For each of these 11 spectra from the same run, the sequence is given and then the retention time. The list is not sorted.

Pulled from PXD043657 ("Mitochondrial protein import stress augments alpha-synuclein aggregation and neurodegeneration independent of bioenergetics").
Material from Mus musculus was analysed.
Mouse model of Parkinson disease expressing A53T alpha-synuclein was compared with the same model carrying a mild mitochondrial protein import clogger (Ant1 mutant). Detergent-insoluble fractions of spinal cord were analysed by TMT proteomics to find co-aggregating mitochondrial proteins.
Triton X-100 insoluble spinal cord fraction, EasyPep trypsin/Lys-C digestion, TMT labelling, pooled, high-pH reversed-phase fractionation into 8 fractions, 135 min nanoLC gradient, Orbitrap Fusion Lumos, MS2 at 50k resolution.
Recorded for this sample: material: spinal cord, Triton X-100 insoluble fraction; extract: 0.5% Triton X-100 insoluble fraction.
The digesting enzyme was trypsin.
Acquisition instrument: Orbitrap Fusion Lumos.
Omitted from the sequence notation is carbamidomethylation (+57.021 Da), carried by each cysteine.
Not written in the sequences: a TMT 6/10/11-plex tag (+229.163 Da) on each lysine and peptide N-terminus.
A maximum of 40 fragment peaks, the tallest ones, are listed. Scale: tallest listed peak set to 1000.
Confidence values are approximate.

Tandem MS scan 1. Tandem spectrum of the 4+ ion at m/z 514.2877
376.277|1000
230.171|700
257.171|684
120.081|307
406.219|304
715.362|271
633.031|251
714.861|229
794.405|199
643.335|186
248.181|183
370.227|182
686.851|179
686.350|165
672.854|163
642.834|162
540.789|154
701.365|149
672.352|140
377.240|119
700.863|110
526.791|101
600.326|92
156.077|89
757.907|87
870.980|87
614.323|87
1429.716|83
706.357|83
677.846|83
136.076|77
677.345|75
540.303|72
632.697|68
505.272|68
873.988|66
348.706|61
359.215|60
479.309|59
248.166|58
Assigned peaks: [(376.277, "y1"), (257.171, "y2²⁺"), (377.240, "b1"), (540.303, "b2"), (348.706, "b3²⁺"), (406.219, "b4²⁺"), (505.272, "b6²⁺"), (540.789, "b7²⁺"), (614.323, "b8²⁺"), (642.834, "b9²⁺"), (686.350, "b10²⁺"), (714.861, "b11²⁺"), (794.405, "b4-NH3"), (677.345, "b10-H2O²⁺"), (120.081, "imm(F)"), (136.076, "imm(Y)"), (230.171, "tag ion"), (643.335, "b9²⁺ M+1"), (677.846, "b10-H2O²⁺ M+1"), (686.851, "b10²⁺ M+1"), (715.362, "b11²⁺ M+1")]
Candidate sequences:
#1 FYRDPTAFGSGIHK [near certain, 99%]
Recorded at 72.8 min

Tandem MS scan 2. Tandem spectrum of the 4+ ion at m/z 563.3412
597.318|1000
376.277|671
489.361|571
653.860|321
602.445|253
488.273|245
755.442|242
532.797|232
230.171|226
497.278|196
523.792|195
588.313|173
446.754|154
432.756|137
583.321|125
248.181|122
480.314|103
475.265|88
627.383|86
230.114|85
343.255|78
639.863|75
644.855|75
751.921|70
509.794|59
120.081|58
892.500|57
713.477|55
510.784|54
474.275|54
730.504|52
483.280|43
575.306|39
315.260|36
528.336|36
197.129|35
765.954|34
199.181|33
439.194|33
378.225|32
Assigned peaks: [(376.277, "y1"), (489.361, "y2"), (602.445, "y3"), (730.504, "y4"), (343.255, "b1"), (480.314, "b2"), (627.383, "b3"), (755.442, "b4"), (378.225, "b4²⁺"), (892.500, "b5"), (446.754, "b5²⁺"), (497.278, "b6²⁺"), (532.797, "b7²⁺"), (597.318, "b8²⁺"), (653.860, "b9²⁺"), (713.477, "y4-NH3"), (488.273, "b6-H2O²⁺"), (523.792, "b7-H2O²⁺"), (588.313, "b8-H2O²⁺"), (644.855, "b9-H2O²⁺"), (751.921, "b11-H2O²⁺"), (315.260, "a1"), (230.114, "int. TQ"), (439.194, "int. HTAE"), (120.081, "imm(F)"), (230.171, "tag ion")]
Candidate sequences:
#1 IHFQHTAELITQLIK [near certain, 99%]
Recorded at 104.0 min

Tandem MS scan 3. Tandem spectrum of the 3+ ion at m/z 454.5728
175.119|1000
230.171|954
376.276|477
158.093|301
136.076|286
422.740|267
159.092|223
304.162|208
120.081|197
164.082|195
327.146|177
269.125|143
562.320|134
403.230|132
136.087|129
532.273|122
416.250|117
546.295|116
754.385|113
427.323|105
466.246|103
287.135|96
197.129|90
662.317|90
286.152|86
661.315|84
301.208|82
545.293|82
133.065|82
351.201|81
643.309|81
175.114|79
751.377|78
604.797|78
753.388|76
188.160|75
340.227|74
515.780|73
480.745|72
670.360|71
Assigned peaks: [(175.119, "y1"), (304.162, "y2"), (403.230, "y3"), (532.273, "y4"), (661.315, "y5"), (416.250, "b1"), (545.293, "b2"), (351.201, "b3²⁺"), (158.093, "y1-NH3"), (286.152, "y2-H2O"), (287.135, "y2-NH3"), (643.309, "y5-H2O"), (159.092, "imm(W)"), (230.171, "tag ion")]
Candidate sequences:
#1 WEREEVER [very likely, 95%]
Recorded at 40.1 min

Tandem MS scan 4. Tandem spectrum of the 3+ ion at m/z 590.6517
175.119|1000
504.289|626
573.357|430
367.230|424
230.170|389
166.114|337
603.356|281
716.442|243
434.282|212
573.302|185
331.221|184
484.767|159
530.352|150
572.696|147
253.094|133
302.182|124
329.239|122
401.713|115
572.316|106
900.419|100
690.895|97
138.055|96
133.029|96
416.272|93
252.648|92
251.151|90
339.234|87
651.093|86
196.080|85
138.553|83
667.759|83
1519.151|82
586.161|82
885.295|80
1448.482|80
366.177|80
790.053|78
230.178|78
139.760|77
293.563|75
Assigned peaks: [(175.119, "y1"), (331.221, "y2"), (166.114, "y2²⁺"), (401.713, "y6²⁺"), (367.230, "b1"), (504.289, "b2"), (252.648, "b2²⁺"), (603.356, "b3"), (302.182, "b3²⁺"), (716.442, "b4"), (484.767, "b6²⁺"), (900.419, "y7-NH3"), (339.234, "a1"), (251.151, "int. LH"), (253.094, "int. HD"), (366.177, "int. LHD"), (230.170, "tag ion")]
Candidate sequences:
#1 HHVLHDQEVDRR [near certain, 99%]
Recorded at 10.8 min

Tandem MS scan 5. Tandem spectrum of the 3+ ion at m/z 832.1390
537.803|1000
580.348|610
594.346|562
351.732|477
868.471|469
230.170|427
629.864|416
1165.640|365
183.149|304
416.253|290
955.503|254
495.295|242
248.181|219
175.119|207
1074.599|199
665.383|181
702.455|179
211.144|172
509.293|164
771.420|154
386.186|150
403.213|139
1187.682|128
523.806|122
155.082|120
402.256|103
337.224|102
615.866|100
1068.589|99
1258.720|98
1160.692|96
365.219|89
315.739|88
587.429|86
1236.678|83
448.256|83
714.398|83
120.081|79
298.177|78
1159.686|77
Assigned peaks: [(175.119, "y1"), (403.213, "y3"), (714.398, "y6"), (771.420, "y7"), (868.471, "y8"), (955.503, "y9"), (1068.589, "y10"), (1165.640, "y11"), (1236.678, "y12"), (587.429, "b1"), (702.455, "b2"), (351.732, "b2²⁺"), (416.253, "b3²⁺"), (509.293, "b4²⁺"), (1074.599, "b5"), (537.803, "b5²⁺"), (1187.682, "b6"), (594.346, "b6²⁺"), (1258.720, "b7"), (629.864, "b7²⁺"), (665.383, "b8²⁺"), (386.186, "y3-NH3"), (1159.686, "a6"), (155.082, "int. PG"), (183.149, "int. PI-CO"), (211.144, "int. PI"), (298.177, "int. PIS"), (365.219, "int. PGPL"), (230.170, "tag ion"), (1160.692, "a6 M+1")]
Candidate sequences:
#1 KDEWGLAAPISPGPLTPMR [near certain, 99%]
Recorded at 102.9 min

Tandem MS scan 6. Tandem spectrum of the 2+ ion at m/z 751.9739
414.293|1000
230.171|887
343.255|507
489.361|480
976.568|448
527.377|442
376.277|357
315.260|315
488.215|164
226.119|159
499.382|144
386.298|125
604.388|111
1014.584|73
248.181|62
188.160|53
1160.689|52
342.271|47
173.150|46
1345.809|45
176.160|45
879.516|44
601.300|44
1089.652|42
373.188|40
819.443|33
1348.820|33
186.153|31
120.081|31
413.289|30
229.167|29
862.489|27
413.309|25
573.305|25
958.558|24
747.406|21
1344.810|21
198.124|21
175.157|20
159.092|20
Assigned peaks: [(376.277, "y1"), (489.361, "y2"), (604.388, "y3"), (879.516, "y5"), (976.568, "y6"), (1089.652, "y7"), (1160.689, "y8"), (343.255, "b1"), (414.293, "b2"), (527.377, "b3"), (1014.584, "b7"), (862.489, "y5-NH3"), (958.558, "y6-H2O"), (315.260, "a1"), (386.298, "a2"), (499.382, "a3"), (198.124, "int. PQ-CO"), (226.119, "int. PQ"), (373.188, "int. PQF"), (488.215, "int. PQFD"), (601.300, "int. PQFDI"), (120.081, "imm(F)"), (230.171, "tag ion")]
Candidate sequences:
#1 IALPQFDIK [near certain, 99%]
Recorded at 108.2 min

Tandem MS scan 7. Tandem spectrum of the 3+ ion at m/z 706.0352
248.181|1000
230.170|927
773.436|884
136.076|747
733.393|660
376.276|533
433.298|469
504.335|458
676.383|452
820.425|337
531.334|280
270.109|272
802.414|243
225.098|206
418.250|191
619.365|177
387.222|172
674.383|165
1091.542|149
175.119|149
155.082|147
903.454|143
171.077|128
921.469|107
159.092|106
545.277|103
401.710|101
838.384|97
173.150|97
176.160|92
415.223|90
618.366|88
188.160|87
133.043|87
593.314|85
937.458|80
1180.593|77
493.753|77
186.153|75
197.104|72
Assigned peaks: [(376.276, "y1"), (433.298, "y2"), (504.335, "y3"), (619.365, "y4"), (676.383, "y5"), (773.436, "y6"), (387.222, "y6²⁺"), (418.250, "b2"), (531.334, "b3"), (618.366, "b4"), (733.393, "b5"), (820.425, "b6"), (921.469, "b7"), (1180.593, "b10"), (802.414, "b6-H2O"), (1091.542, "b9-H2O"), (155.082, "int. PG"), (270.109, "int. PGD"), (136.076, "imm(Y)"), (230.170, "tag ion")]
Candidate sequences:
#1 TSLSDSTTSAYPGDAGK [near certain, 99%]
Recorded at 71.0 min

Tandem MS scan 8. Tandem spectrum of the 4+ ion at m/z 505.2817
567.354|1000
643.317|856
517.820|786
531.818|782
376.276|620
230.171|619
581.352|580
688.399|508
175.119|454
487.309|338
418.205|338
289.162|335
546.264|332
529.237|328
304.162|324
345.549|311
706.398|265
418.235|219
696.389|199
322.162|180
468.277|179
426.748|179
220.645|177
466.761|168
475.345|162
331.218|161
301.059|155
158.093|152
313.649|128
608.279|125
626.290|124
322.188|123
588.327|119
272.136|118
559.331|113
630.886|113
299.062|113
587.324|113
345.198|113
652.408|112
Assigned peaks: [(175.119, "y1"), (289.162, "y2"), (418.205, "y3"), (546.264, "y4"), (643.317, "y5"), (322.162, "y5²⁺"), (331.218, "b1"), (468.277, "b2"), (696.389, "b4"), (426.748, "b5²⁺"), (531.818, "b7²⁺"), (630.886, "b9²⁺"), (688.399, "b10²⁺"), (158.093, "y1-NH3"), (272.136, "y2-NH3"), (529.237, "y4-NH3"), (626.290, "y5-NH3"), (313.649, "y5-NH3²⁺"), (418.235, "b5-NH3²⁺"), (466.761, "b6-NH3²⁺"), (230.171, "tag ion")]
Candidate sequences:
#1 THLDRPLVVDPQENR [near certain, 99%]
Recorded at 58.7 min

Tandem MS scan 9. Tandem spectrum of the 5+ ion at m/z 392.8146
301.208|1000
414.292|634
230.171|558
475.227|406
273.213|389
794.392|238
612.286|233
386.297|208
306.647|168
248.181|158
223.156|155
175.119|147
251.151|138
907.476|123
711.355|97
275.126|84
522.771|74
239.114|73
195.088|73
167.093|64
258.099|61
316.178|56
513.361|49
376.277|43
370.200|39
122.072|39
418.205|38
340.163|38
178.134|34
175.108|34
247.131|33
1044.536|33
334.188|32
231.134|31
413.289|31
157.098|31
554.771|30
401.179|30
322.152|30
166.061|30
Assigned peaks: [(175.119, "y1"), (418.205, "y3"), (475.227, "y4"), (612.286, "y5"), (306.647, "y5²⁺"), (711.355, "y6"), (554.771, "y9²⁺"), (301.208, "b1"), (414.292, "b2"), (513.361, "b3"), (401.179, "y3-NH3"), (794.392, "y7-CH4SO"), (907.476, "y8-CH4SO"), (1044.536, "y9-CH4SO"), (522.771, "y9-CH4SO²⁺"), (273.213, "a1"), (386.297, "a2"), (167.093, "int. HG-CO"), (195.088, "int. HG"), (223.156, "int. HL-CO"), (239.114, "int. TH"), (247.131, "int. HH-CO"), (251.151, "int. HL"), (275.126, "int. HH"), (322.152, "int. TTH-H2O"), (340.163, "int. TTH"), (230.171, "tag ion")]
Candidate sequences:
#1 ALVTTHHLM[Oxidation]VHGNER [near certain, 99%]
Recorded at 30.5 min

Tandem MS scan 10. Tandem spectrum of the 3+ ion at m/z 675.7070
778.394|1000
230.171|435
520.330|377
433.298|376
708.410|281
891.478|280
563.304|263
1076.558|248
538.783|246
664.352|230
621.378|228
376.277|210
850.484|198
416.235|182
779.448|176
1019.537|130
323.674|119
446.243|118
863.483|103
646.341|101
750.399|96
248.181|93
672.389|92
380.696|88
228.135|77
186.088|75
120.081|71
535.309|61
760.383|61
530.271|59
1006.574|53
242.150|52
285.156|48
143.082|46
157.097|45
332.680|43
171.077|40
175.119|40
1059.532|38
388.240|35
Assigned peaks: [(376.277, "y1"), (433.298, "y2"), (520.330, "y3"), (621.378, "y4"), (708.410, "y5"), (779.448, "y6"), (850.484, "y7"), (1006.574, "y9"), (416.235, "b2"), (563.304, "b3"), (664.352, "b4"), (778.394, "b5"), (891.478, "b6"), (1019.537, "b7"), (1076.558, "b8"), (646.341, "b4-H2O"), (760.383, "b5-H2O"), (1059.532, "b8-NH3"), (388.240, "a2"), (535.309, "a3"), (750.399, "a5"), (863.483, "a6"), (143.082, "int. AA"), (157.097, "int. GV"), (186.088, "int. QG"), (228.135, "int. NL"), (242.150, "int. LQ"), (285.156, "int. QGV"), (120.081, "imm(F)"), (230.171, "tag ion")]
Candidate sequences:
#1 GEFTNLQGVAASTSGK [near certain, 99%]
Recorded at 87.8 min

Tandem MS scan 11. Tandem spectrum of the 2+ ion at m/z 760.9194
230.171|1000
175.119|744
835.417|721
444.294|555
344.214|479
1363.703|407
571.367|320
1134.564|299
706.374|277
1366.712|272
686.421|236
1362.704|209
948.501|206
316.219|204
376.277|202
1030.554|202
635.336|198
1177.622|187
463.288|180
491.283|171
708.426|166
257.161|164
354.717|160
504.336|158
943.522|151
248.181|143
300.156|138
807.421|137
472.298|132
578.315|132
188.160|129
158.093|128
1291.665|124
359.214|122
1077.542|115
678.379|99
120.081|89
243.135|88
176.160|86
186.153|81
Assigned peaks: [(175.119, "y1"), (444.294, "y4"), (686.421, "y6"), (943.522, "y9"), (1030.554, "y10"), (1177.622, "y11"), (344.214, "b1"), (491.283, "b2"), (578.315, "b3"), (635.336, "b4"), (706.374, "b5"), (835.417, "b6"), (948.501, "b7"), (1077.542, "b8"), (1134.564, "b9"), (158.093, "y1-NH3"), (257.161, "y2-NH3"), (316.219, "a1"), (463.288, "a2"), (678.379, "a5"), (807.421, "a6"), (243.135, "int. EL"), (300.156, "int. LEG"), (120.081, "imm(F)"), (230.171, "tag ion")]
Candidate sequences:
#1 NFSGAELEGLVR [near certain, 99%]
Recorded at 94.7 min